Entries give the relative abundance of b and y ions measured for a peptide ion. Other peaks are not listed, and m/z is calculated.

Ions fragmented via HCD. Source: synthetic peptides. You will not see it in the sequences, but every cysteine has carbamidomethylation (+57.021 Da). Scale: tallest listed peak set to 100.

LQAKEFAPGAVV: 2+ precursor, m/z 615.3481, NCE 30
pico m/z 1013.5414, int. 100 "b10"; pico m/z 788.4301, int. 57 "b7";
pico m/z 442.2660, int. 52 "y5"; pico m/z 217.1547, int. 48 "y2";
pico m/z 507.2744, int. 44 "b10++"; pico m/z 471.7558, int. 38 "b9++";
pico m/z 242.1499, int. 30 "b2"; pico m/z 942.5043, int. 20 "b9";
pico m/z 988.5462, int. 14 "y10"; pico m/z 313.1870, int. 9 "b3";
pico m/z 717.3930, int. 8 "b6"; pico m/z 118.0863, int. 8 "y1";
pico m/z 1112.6099, int. 8 "b11"; pico m/z 513.3031, int. 6 "y6";
pico m/z 885.4828, int. 5 "b8"; pico m/z 570.3246, int. 4 "b5";
pico m/z 556.8086, int. 4 "b11++"; pico m/z 917.5091, int. 4 "y9";
pico m/z 394.7187, int. 2 "b7++"; pico m/z 441.2820, int. 2 "b4"

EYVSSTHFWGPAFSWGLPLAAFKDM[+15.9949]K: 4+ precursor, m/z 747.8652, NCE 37
pico m/z 1036.5496, int. 100 "y9"; pico m/z 518.7784, int. 63 "y9++";
pico m/z 826.4128, int. 58 "y7"; pico m/z 294.1482, int. 42 "y2";
pico m/z 293.1132, int. 41 "b2"; pico m/z 755.3756, int. 34 "y6";
pico m/z 684.3385, int. 32 "y5"; pico m/z 537.2701, int. 27 "y4";
pico m/z 939.4968, int. 19 "y8"; pico m/z 409.1751, int. 18 "y3";
pico m/z 804.3522, int. 13 "b7"; pico m/z 1206.6552, int. 12 "y11";
pico m/z 951.4207, int. 10 "b8"; pico m/z 808.4050, int. 8 "y21+++";
pico m/z 1194.5215, int. 7 "b10"; pico m/z 470.2520, int. 7 "y8++";
pico m/z 147.1128, int. 7 "y1"; pico m/z 575.3204, int. 6 "y10++";
pico m/z 413.7100, int. 6 "y7++"; pico m/z 603.8312, int. 6 "y11++";
pico m/z 1137.5000, int. 6 "b9"; pico m/z 1019.5164, int. 5 "y18++";
pico m/z 392.1816, int. 4 "b3"; pico m/z 646.2908, int. 4 "b11++";
pico m/z 1362.6113, int. 4 "b12"; pico m/z 1392.7344, int. 4 "y12";
pico m/z 1149.6337, int. 3 "y10"; pico m/z 1509.6797, int. 3 "b13";
pico m/z 696.8708, int. 2 "y12++"; pico m/z 479.2137, int. 2 "b4"

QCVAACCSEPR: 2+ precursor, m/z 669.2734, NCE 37
pico m/z 272.1717, int. 100 "y2"; pico m/z 950.3818, int. 90 "y8";
pico m/z 879.3447, int. 67 "y7"; pico m/z 808.3076, int. 52 "y6";
pico m/z 1049.4503, int. 51 "y9"; pico m/z 289.0965, int. 26 "b2";
pico m/z 648.2770, int. 24 "y5"; pico m/z 175.1190, int. 16 "y1";
pico m/z 488.2463, int. 12 "y4"; pico m/z 1209.4810, int. 6 "y10";
pico m/z 404.6575, int. 6 "y6++"; pico m/z 388.1649, int. 5 "b3";
pico m/z 401.2143, int. 3 "y3"

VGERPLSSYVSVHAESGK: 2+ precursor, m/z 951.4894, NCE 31
pico m/z 1274.6740, int. 100 "b12"; pico m/z 741.8886, int. 78 "b14++";
pico m/z 628.3049, int. 75 "y6"; pico m/z 706.3701, int. 72 "b13++";
pico m/z 491.2460, int. 71 "y5"; pico m/z 806.4099, int. 48 "b15++";
pico m/z 849.9259, int. 46 "b16++"; pico m/z 1411.7328, int. 43 "b13";
pico m/z 442.2408, int. 36 "b4"; pico m/z 420.2089, int. 35 "y4";
pico m/z 814.4053, int. 32 "y8"; pico m/z 1460.7380, int. 31 "y14";
pico m/z 291.1663, int. 30 "y3"

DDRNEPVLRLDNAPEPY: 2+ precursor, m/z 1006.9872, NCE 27
pico m/z 949.4738, int. 100 "y16++"; pico m/z 867.9239, int. 62 "b15++";
pico m/z 891.9603, int. 56 "y15++"; pico m/z 662.3362, int. 50 "b11++";
pico m/z 279.1339, int. 21 "y2"; pico m/z 630.2478, int. 19 "b5";
pico m/z 690.3093, int. 11 "y6"; pico m/z 505.2293, int. 10 "y4";
pico m/z 1323.6652, int. 8 "b11"; pico m/z 754.8762, int. 8 "b13++";
pico m/z 1383.7267, int. 7 "y12"; pico m/z 719.3577, int. 6 "b12++";
pico m/z 604.8228, int. 5 "b10++"; pico m/z 387.1623, int. 4 "b3";
pico m/z 916.4503, int. 3 "b16++"; pico m/z 501.2052, int. 2 "b4";
pico m/z 576.2664, int. 2 "y5"; pico m/z 1208.6382, int. 2 "b10";
pico m/z 803.4026, int. 2 "b14++"

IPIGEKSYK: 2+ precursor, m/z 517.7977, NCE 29
pico m/z 461.2556, int. 100 "y8++"; pico m/z 711.3672, int. 24 "y6";
pico m/z 824.4512, int. 18 "y7"; pico m/z 921.5040, int. 15 "y8";
pico m/z 211.1441, int. 12 "b2"; pico m/z 412.7292, int. 4 "y7++";
pico m/z 397.2082, int. 4 "y3"; pico m/z 525.3031, int. 3 "y4";
pico m/z 147.1128, int. 3 "y1"; pico m/z 324.2282, int. 1 "b3";
pico m/z 310.1761, int. 1 "y2"; pico m/z 654.3457, int. 1 "y5";
pico m/z 510.2922, int. 1 "b5"; pico m/z 638.3872, int. 1 "b6";
pico m/z 725.4192, int. 1 "b7"; pico m/z 381.2496, int. 1 "b4";
pico m/z 356.1872, int. 1 "y6++"

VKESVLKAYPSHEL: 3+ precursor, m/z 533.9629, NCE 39
pico m/z 582.2882, int. 100 "y5"; pico m/z 398.2034, int. 61 "y3";
pico m/z 745.3515, int. 25 "y6"; pico m/z 485.2354, int. 23 "y4";
pico m/z 228.1707, int. 21 "b2"; pico m/z 816.3887, int. 17 "y7";
pico m/z 944.4836, int. 16 "y8"; pico m/z 357.2133, int. 16 "b3";
pico m/z 444.2453, int. 14 "b4"; pico m/z 132.1019, int. 13 "y1";
pico m/z 543.3137, int. 12 "b5"; pico m/z 291.6477, int. 10 "y5++";
pico m/z 1057.5676, int. 8 "y9"; pico m/z 656.3978, int. 8 "b6";
pico m/z 373.1794, int. 8 "y6++"; pico m/z 472.7455, int. 5 "y8++";
pico m/z 686.8590, int. 4 "y12++"; pico m/z 558.3266, int. 3 "b10++";
pico m/z 622.3377, int. 3 "y11++"; pico m/z 261.1445, int. 3 "y2";
pico m/z 750.9065, int. 2 "y13++"; pico m/z 1243.6681, int. 2 "y11";
pico m/z 578.8217, int. 2 "y10++"; pico m/z 601.8426, int. 2 "b11++";
pico m/z 855.5298, int. 2 "b8"; pico m/z 1018.5931, int. 1 "b9";
pico m/z 509.8002, int. 1 "b9++"; pico m/z 1156.6361, int. 1 "y10";
pico m/z 1372.7107, int. 1 "y12"

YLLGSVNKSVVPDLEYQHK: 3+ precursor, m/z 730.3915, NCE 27
pico m/z 1029.5000, int. 100 "y8"; pico m/z 515.2536, int. 77 "y8++";
pico m/z 957.0100, int. 60 "y17++"; pico m/z 900.4680, int. 37 "y16++";
pico m/z 277.1547, int. 36 "b2"; pico m/z 1061.5990, int. 30 "b10";
pico m/z 1160.6674, int. 27 "b11"; pico m/z 817.4203, int. 16 "y6";
pico m/z 1128.5684, int. 12 "y9"; pico m/z 564.7878, int. 11 "y9++";
pico m/z 962.5306, int. 11 "b9"; pico m/z 1314.6688, int. 11 "y11";
pico m/z 932.4472, int. 10 "y7"; pico m/z 704.3362, int. 10 "y5";
pico m/z 284.1717, int. 7 "y2"; pico m/z 575.2936, int. 7 "y4";
pico m/z 1013.5520, int. 6 "y18++"; pico m/z 871.9572, int. 5 "y15++";
pico m/z 147.1128, int. 5 "y1"; pico m/z 481.7689, int. 5 "b9++";
pico m/z 875.4985, int. 4 "b8"; pico m/z 778.9070, int. 3 "y13++";
pico m/z 828.4412, int. 3 "y14++"; pico m/z 390.2387, int. 3 "b3";
pico m/z 409.2138, int. 3 "y6++"; pico m/z 1227.6368, int. 3 "y10";
pico m/z 633.3607, int. 2 "b6"

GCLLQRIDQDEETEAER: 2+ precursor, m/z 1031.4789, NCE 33
pico m/z 956.4982, int. 100 "b8"; pico m/z 863.3741, int. 87 "y7";
pico m/z 1106.4596, int. 71 "y9"; pico m/z 1199.5837, int. 66 "b10";
pico m/z 175.1190, int. 59 "y1"; pico m/z 375.1987, int. 42 "y3";
pico m/z 331.1435, int. 30 "b3"; pico m/z 605.2889, int. 28 "y5";
pico m/z 1221.4866, int. 24 "y10"; pico m/z 218.0594, int. 23 "b2";
pico m/z 734.3315, int. 23 "y6"; pico m/z 1334.5707, int. 18 "y11";
pico m/z 1457.6689, int. 16 "b12"; pico m/z 728.3872, int. 16 "b6";
pico m/z 1328.6263, int. 14 "b11"; pico m/z 978.4011, int. 7 "y8";
pico m/z 444.2275, int. 6 "b4"; pico m/z 1084.5568, int. 6 "b9";
pico m/z 745.8395, int. 5 "y12++"; pico m/z 504.2412, int. 5 "y4"

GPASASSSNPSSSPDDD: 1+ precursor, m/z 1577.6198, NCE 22
pico m/z 1117.4756, int. 100 "b13"; pico m/z 819.3003, int. 82 "y8";
pico m/z 1444.5823, int. 22 "b16"; pico m/z 933.3432, int. 21 "y9";
pico m/z 1107.4072, int. 20 "y11"; pico m/z 1030.4436, int. 18 "b12";
pico m/z 759.3268, int. 18 "b9"; pico m/z 1329.5553, int. 13 "b15";
pico m/z 943.4116, int. 12 "b11"; pico m/z 1194.4393, int. 12 "y12";
pico m/z 1020.3752, int. 11 "y10"